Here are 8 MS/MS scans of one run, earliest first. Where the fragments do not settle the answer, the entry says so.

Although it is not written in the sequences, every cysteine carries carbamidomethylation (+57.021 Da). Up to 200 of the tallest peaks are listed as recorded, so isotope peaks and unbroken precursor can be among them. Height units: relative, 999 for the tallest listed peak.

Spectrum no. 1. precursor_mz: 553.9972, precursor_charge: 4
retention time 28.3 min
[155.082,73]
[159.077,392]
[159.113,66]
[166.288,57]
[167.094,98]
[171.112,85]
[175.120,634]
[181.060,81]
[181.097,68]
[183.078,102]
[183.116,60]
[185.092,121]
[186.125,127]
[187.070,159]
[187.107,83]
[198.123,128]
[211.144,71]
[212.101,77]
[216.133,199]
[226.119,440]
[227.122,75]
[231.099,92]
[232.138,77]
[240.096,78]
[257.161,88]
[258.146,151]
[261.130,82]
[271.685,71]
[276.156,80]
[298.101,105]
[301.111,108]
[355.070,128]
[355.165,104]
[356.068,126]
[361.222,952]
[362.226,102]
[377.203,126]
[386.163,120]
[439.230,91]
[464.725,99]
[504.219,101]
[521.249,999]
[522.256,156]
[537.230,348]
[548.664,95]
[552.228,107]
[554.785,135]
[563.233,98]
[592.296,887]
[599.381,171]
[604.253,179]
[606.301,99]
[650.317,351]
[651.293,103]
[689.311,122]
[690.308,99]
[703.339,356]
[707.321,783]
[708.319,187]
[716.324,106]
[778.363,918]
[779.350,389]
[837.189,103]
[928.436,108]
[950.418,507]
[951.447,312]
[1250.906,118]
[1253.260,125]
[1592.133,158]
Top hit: SKGESDVKTEDEEADACSVR as its M+1 isotope
Confidence in the match: high, 90%
Also possible: none
Chemical formula: C86H142N26O40S
What each peak is: 521.249: y4, 361.222: y3, 778.363: y7, 592.296: y5, 707.321: y6, 175.120: y1, 159.077: internal GE-CO, 703.339: b7, 216.133: b2, 708.319: y6 iso1, 604.253: b6, 187.070: internal GE, 522.256: y4 iso1, 198.123: b2-H2O, 186.125: internal KG, 689.311: y6-H2O, 362.226: y3 iso1, 504.219: y4-NH3, 231.099: internal TE, 257.161: y2-NH3, 187.107: internal SV, 261.130: y4^2+, 159.113: internal SV-CO

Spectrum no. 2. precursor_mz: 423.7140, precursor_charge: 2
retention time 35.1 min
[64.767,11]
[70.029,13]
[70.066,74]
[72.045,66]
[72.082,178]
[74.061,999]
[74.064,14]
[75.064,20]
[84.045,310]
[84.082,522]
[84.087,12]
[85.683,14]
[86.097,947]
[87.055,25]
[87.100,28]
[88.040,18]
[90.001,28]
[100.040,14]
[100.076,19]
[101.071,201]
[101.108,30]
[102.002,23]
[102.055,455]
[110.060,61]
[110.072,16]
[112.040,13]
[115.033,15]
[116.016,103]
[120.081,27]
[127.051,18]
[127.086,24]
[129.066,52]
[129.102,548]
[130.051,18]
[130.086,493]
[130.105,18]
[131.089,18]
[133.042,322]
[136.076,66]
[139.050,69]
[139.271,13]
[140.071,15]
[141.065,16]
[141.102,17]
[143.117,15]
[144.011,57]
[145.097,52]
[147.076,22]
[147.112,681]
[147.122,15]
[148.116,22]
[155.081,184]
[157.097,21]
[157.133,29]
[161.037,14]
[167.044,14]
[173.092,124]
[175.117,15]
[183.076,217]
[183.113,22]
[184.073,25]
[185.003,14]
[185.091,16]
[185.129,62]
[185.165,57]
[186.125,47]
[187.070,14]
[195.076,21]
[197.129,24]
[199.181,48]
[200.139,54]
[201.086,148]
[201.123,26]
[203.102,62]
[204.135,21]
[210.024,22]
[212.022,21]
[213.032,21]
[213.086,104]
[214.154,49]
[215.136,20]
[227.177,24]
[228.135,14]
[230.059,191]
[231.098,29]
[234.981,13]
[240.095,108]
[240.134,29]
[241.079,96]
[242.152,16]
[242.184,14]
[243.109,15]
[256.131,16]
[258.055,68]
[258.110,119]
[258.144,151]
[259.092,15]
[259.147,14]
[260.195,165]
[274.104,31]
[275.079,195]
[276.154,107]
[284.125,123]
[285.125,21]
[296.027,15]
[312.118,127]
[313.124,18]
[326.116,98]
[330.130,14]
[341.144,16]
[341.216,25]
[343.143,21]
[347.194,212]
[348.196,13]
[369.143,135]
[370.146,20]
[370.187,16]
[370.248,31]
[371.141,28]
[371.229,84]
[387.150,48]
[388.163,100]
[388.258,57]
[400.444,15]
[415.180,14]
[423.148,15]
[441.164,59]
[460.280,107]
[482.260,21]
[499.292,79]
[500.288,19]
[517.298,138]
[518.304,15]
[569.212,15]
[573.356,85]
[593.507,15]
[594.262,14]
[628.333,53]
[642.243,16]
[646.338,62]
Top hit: (fo)-ATEEQLK
Confidence in the match: high, 90%
Also possible: none
Chemical formula: C35H59N9O15 | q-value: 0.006
What each peak is: 74.061: immonium T, 86.097: immonium L/I, 147.112: y1, 129.102: y1-H2O, 84.082: immonium K-NH3, 130.086: y1-NH3, 102.055: immonium E, 84.045: immonium E-H2O, 183.076: b2-H2O, 101.071: immonium Q, 260.195: y2, 201.086: b2, 517.298: y4, 312.118: b3-H2O, 173.092: a2, 371.229: y3-NH3, 499.292: y4-H2O, 72.045: a1, 646.338: y5, 441.164: b4-H2O, 388.258: y3, 628.333: y5-H2O, 387.150: internal EEQ, 101.108: immonium K, 87.100: immonium L/I iso1, 148.116: y1 iso1, 75.064: immonium T iso1, 130.105: y1-H2O iso1, 313.124: b3-H2O iso1, 131.089: y1-NH3 iso1, 518.304: y4 iso1, 569.212: b5-H2O, 242.184: y2-H2O, 100.040: b1, 330.130: b3

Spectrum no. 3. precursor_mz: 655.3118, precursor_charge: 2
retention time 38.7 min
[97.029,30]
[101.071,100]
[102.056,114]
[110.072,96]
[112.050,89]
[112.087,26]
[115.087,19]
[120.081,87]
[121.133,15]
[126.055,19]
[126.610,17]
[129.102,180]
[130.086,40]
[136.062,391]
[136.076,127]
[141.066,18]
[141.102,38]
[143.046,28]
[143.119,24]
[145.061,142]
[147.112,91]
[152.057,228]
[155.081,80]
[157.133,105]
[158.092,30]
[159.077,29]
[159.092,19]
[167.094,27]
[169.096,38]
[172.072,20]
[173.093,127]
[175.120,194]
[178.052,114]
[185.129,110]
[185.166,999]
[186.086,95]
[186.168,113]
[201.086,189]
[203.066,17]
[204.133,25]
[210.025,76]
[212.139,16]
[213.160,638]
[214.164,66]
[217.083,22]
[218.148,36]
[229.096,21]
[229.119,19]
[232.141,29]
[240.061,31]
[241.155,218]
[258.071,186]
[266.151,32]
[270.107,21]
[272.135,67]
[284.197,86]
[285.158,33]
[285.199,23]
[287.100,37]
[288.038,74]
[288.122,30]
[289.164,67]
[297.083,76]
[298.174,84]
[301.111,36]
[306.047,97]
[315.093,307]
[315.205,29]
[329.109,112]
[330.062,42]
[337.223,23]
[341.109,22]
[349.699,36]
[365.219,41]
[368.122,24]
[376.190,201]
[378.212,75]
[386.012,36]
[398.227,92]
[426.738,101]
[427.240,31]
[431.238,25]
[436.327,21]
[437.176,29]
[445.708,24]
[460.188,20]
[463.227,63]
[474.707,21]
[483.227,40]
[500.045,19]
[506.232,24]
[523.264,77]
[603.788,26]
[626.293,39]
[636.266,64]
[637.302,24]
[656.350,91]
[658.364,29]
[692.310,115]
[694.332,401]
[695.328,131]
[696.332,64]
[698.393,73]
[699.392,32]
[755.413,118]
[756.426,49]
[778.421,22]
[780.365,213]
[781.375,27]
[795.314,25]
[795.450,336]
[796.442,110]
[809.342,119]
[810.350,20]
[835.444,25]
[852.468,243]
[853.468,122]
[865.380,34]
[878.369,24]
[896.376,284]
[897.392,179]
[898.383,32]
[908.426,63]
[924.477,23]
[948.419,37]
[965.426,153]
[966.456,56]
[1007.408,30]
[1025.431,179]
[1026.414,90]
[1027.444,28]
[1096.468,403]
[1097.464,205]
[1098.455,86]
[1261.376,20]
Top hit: VLAESDGNFSNR as its M+1 isotope
Confidence in the match: very high, 99%
Also possible: none
Chemical formula: C54H85N17O21
What each peak is: 185.166: a2, 213.160: b2, 1096.468: y10, 694.332: y6, 896.376: y8, 1097.464: y10 iso1, 376.190: y3, 175.120: y1, 1025.431: y9, 809.342: y7, 102.056: immonium E, 186.168: a2 iso1, 120.081: immonium F, 284.197: b3, 523.264: y4, 289.164: y2, 272.135: y2-NH3, 214.164: b2 iso1, 287.100: internal DGN, 158.092: y1-NH3, 1007.408: y9-H2O, 288.122: internal AES, 112.087: immonium R-NH3, 506.232: y4-NH3, 878.369: y8-H2O, 637.302: y5, 285.199: b3 iso1, 270.107: internal AES-H2O, 810.350: y7 iso1

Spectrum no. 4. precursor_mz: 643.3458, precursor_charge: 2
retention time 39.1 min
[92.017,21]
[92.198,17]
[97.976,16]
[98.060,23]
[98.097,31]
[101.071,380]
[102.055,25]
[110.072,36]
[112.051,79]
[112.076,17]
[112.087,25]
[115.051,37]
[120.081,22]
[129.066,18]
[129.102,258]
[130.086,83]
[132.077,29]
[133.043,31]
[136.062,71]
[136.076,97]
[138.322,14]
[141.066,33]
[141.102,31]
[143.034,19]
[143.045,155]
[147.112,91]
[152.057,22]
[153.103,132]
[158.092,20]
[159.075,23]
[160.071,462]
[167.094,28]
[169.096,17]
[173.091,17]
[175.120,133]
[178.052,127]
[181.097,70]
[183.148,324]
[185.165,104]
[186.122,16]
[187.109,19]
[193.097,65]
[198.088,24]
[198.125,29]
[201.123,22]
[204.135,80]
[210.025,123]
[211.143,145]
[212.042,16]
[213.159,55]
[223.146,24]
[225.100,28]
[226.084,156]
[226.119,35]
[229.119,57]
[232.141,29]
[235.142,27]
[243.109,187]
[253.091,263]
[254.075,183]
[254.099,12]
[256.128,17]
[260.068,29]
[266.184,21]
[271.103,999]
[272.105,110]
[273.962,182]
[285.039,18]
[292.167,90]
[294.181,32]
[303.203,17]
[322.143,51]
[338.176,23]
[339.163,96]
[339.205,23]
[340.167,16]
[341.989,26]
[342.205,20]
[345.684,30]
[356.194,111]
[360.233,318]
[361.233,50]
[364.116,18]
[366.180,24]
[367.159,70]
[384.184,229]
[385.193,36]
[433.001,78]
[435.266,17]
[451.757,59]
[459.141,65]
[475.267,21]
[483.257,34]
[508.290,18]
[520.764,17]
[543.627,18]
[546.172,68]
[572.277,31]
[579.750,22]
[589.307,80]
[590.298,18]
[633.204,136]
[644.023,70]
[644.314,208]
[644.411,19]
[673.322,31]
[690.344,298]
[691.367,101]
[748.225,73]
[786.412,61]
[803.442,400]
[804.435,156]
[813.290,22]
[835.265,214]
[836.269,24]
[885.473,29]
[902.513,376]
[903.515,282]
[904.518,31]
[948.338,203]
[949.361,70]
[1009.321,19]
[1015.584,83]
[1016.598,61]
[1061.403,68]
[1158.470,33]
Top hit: (fo)-NQIVITNDKGR
Confidence in the match: moderate, 80%
Also possible: none
What each peak is: 271.103: b2, 803.442: y7, 101.071: immonium Q, 902.513: y8, 360.233: y3, 690.344: y6, 903.515: y8 iso1, 253.091: b2-H2O, 384.184: b3, 243.109: a2, 254.075: b2-NH3, 143.045: b1, 175.120: y1, 356.194: a3, 272.105: b2 iso1, 185.165: internal IV-CO, 1015.584: y9, 589.307: y5, 367.159: b3-NH3, 786.412: y7-NH3, 451.757: y8^2+, 213.159: internal IV, 361.233: y3 iso1, 115.051: a1, 483.257: b4, 572.277: y5-NH3, 673.322: y6-NH3, 904.518: y8 iso2, 345.684: y6^2+, 885.473: y8-NH3, 232.141: y2, 112.087: immonium R-NH3, 366.180: b3-H2O, 475.267: y4, 158.092: y1-NH3, 508.290: y9^2+, 186.122: internal KG

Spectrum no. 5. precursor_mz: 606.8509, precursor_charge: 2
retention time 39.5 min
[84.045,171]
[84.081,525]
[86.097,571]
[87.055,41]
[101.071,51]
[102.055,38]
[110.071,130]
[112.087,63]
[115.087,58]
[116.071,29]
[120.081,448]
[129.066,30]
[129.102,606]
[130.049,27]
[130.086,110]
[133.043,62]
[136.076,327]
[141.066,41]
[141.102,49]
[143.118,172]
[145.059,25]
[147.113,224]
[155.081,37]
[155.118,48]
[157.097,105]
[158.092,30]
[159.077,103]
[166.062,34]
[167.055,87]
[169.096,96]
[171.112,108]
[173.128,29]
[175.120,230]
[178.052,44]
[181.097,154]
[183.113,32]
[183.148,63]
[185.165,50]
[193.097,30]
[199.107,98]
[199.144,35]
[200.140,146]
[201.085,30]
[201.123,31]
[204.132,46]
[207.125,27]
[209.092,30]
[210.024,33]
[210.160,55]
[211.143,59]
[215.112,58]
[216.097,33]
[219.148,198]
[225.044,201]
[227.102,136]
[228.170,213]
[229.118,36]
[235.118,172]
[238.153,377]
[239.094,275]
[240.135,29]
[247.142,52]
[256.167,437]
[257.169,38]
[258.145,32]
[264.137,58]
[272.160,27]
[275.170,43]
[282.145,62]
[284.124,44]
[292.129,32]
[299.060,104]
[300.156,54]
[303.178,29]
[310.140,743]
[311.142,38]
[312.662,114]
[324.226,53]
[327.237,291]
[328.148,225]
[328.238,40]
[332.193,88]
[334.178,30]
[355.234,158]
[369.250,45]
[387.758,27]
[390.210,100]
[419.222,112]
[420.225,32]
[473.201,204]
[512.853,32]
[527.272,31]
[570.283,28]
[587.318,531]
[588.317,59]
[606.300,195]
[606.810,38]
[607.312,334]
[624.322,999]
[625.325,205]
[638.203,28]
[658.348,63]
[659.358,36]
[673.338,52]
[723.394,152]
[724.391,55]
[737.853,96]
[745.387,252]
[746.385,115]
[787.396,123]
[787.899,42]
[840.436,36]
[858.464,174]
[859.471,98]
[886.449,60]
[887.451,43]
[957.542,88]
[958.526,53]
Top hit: K(fo)VVISAPASGGAK
Confidence in the match: low, 40%
Also possible: (fo)-KVVISAPASGGAK (very low, 35%)
Too few site-determining ions to place the modification firmly.
What each peak is for the leading candidate: 129.102: a1, 86.097: immonium L/I, 587.318: y7, 84.081: immonium K-NH3, 256.167: b2, 238.153: b2-H2O, 327.237: a3, 745.387: y9, 147.113: y1, 228.170: a2, 858.464: y10, 355.234: b3, 200.140: y2-H2O, 746.385: y9 iso1, 419.222: y5, 130.086: y1-NH3, 859.471: y10 iso1, 957.542: y11, 332.193: y4, 658.348: y8, 588.317: y7 iso1, 275.170: y3, 328.238: a3 iso1, 257.169: b2 iso1, 216.097: internal ASG, 420.225: y5 iso1, 258.145: y3-NH3, 201.123: y2-NH3, 240.135: internal APA, 570.283: y7-NH3, 272.160: internal ISA

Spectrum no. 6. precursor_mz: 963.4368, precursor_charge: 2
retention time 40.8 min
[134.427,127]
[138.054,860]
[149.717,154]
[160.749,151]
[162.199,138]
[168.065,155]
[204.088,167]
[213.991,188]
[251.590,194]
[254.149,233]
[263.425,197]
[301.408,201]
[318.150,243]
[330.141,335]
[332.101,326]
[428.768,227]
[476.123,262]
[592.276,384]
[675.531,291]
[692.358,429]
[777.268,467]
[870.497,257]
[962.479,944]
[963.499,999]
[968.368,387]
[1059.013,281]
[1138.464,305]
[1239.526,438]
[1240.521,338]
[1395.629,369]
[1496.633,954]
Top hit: SANGVTGVTAVCTDNSSER as its M+1 isotope
Confidence in the match: high, 90%
Also possible: none
Chemical formula: C74H125N25O33S
What each peak is: 1239.526: y11, 968.368: y8, 592.276: y5, 1395.629: y13, 1240.521: y11 iso1, 330.141: b4, 1138.464: y10

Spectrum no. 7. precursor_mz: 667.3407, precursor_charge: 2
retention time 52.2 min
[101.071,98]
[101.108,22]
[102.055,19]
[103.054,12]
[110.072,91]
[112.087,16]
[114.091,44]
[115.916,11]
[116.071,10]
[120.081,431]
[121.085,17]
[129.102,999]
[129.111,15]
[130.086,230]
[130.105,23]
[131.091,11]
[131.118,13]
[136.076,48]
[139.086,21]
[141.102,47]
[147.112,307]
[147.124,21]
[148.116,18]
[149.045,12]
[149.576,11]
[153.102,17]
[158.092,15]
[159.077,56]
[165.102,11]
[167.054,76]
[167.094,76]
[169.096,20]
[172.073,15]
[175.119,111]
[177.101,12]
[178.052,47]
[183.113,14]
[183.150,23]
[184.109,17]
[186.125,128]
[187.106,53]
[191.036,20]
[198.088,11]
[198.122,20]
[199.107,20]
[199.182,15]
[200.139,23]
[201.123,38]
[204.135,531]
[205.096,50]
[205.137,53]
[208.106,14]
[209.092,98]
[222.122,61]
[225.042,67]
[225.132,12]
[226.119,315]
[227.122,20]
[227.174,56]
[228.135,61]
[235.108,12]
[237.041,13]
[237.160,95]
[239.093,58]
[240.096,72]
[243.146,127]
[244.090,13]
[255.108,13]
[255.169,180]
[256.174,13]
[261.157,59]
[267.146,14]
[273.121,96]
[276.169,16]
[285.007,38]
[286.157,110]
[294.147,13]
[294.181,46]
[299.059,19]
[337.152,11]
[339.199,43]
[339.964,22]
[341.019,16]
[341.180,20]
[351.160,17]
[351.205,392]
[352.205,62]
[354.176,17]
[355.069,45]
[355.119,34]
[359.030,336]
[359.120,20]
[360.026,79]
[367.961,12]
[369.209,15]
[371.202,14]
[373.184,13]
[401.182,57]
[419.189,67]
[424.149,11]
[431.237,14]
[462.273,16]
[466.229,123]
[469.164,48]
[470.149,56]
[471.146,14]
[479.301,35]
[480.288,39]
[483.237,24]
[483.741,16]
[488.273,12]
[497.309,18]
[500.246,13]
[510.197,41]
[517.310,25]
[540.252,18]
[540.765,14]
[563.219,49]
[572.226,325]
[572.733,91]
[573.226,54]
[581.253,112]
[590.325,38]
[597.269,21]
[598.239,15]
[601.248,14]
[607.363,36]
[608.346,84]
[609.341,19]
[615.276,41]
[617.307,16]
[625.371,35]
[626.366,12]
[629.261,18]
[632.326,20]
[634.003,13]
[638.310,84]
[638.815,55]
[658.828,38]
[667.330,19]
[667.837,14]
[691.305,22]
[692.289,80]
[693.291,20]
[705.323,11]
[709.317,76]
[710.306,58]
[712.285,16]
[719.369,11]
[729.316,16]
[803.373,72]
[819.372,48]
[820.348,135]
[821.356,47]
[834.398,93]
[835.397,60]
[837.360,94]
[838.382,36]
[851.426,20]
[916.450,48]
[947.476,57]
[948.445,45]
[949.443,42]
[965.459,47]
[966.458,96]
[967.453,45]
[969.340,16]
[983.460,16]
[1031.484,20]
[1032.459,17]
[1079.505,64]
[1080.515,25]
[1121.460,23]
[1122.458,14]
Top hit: (fo)-ILNKQQDDFGK
Confidence in the match: high, 90%
Also possible: none
Chemical formula: C58H92N16O20 | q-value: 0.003
What each peak is: 129.102: y1-H2O, 204.135: y2, 120.081: immonium F, 351.205: y3, 147.112: y1, 130.086: y1-NH3, 255.169: b2, 820.348: y7-NH3, 186.125: y2-H2O, 243.146: internal NK, 466.229: y4, 581.253: y5, 101.071: immonium Q, 966.458: b8-NH3, 237.160: b2-H2O, 837.360: y7, 608.346: b5-NH3, 692.289: y6-NH3, 709.317: y6, 419.189: y7^2+, 1079.505: y9, 352.205: y3 iso1, 228.135: internal LN, 947.476: y8-H2O, 227.174: a2, 187.106: y2-NH3, 205.137: y2 iso1, 205.096: internal FG, 819.372: y7-H2O, 965.459: y8, 821.356: y7-NH3 iso1, 948.445: y8-NH3, 967.453: b8-NH3 iso1, 114.091: a1, 949.443: y8-NH3 iso1, 480.288: b4-NH3, 658.828: p-NH3^2+, 607.363: b5-H2O, 479.301: b4-H2O, 625.371: b5, 1080.515: y9 iso1, 483.237: y8^2+, 200.139: internal LN-CO, 130.105: y1-H2O iso1, 101.108: immonium K, 691.305: y6-H2O, 359.120: internal QDD, 693.291: y6-NH3 iso1, 851.426: b7-NH3, 148.116: y1 iso1, 497.309: b4, 540.252: y9^2+, 121.085: immonium F iso1, 983.460: b8, 483.741: y8^2+ iso1, 369.209: b3, 371.202: internal NKQ, 500.246: internal KQQD, 256.174: b2 iso1, 244.090: internal QD, 177.101: internal FG-CO, 131.091: y1-NH3 iso1

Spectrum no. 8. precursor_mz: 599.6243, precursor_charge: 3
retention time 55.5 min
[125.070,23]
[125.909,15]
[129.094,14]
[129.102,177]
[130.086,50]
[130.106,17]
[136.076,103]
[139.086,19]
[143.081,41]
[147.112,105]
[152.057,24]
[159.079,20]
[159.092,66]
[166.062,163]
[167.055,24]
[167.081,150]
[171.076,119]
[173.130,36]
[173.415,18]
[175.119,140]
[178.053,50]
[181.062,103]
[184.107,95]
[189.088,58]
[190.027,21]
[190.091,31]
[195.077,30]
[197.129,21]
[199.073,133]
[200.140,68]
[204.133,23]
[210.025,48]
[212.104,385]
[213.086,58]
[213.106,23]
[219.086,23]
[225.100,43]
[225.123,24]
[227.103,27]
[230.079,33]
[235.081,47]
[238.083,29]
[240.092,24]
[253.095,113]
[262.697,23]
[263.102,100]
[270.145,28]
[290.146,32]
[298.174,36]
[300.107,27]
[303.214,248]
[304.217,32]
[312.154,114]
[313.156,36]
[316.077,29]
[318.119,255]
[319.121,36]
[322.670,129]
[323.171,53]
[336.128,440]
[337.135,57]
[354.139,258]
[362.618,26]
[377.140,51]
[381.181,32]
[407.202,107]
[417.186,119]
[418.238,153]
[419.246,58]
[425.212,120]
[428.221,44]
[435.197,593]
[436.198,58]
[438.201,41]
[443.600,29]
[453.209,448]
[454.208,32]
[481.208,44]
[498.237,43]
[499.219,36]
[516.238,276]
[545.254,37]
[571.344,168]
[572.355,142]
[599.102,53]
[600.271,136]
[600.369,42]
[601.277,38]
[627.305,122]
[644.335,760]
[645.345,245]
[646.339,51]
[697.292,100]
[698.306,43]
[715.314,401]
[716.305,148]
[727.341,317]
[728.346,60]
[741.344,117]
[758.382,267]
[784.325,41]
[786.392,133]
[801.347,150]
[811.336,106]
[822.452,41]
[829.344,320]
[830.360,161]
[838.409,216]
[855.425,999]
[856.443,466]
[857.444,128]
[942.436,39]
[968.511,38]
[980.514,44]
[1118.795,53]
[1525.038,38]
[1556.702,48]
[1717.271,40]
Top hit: (fo)-HSTVFDNLPNPEDRK
Confidence in the match: high, 90%
Also possible: none
Chemical formula: C77H117N23O27 | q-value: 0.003
What each peak is: 855.425: y7, 644.335: y5, 435.197: b4-H2O, 453.209: b4, 336.128: b3-H2O, 715.314: b6, 212.104: internal PN, 829.344: b7, 758.382: y6, 354.139: b3, 303.214: y2, 838.409: y7-NH3, 129.102: y1-H2O, 166.062: b1, 418.238: y3, 801.347: a7, 322.670: y5^2+, 627.305: y5-NH3, 425.212: a4, 171.076: internal ST-H2O, 741.344: y6-NH3, 253.095: b2, 811.336: b7-H2O, 147.112: y1, 697.292: b6-H2O, 263.102: internal FD, 184.107: internal PN-CO, 189.088: internal ST, 436.198: b4-H2O iso1, 337.135: b3-H2O iso1, 323.171: y5^2+ iso1, 130.086: y1-NH3, 235.081: b2-H2O, 428.221: y7^2+, 225.100: a2, 438.201: internal PNPE, 942.436: b8, 968.511: y8, 230.079: internal DN, 454.208: b4 iso1, 304.217: y2 iso1, 227.103: internal PE, 213.106: internal PN iso1, 130.106: y1-H2O iso1

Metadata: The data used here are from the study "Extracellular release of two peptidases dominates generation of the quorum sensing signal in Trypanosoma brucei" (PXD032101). The material is from Trypanosoma brucei. The study asks which peptidases bloodstream Trypanosoma brucei release, since these generate the oligopeptide quorum-sensing signal that drives stumpy-form differentiation. Proteins released into serum-free medium by slender forms, stumpy forms and stumpy forms 3 h or 6 h into differentiation were analysed in biological triplicate. Candidate peptidases were then tested by inducible overexpression and knockout in mouse infections. Parasites incubated 2 h in serum-free Creek's Minimal Medium; supernatant acetone-precipitated, short SDS-PAGE, in-gel trypsin digestion; nano-HPLC (Acclaim PepMap 50 cm) on Q Exactive, 90 min gradient, MASCOT search. Experimental condition: material: culture supernatant (released proteins); medium: Creek's Minimal Medium without serum; time: stumpy form; extract: acetone-precipitated protein, in-gel trypsin digest. Proteins were proteolysed with trypsin. Instrument used: Q Exactive.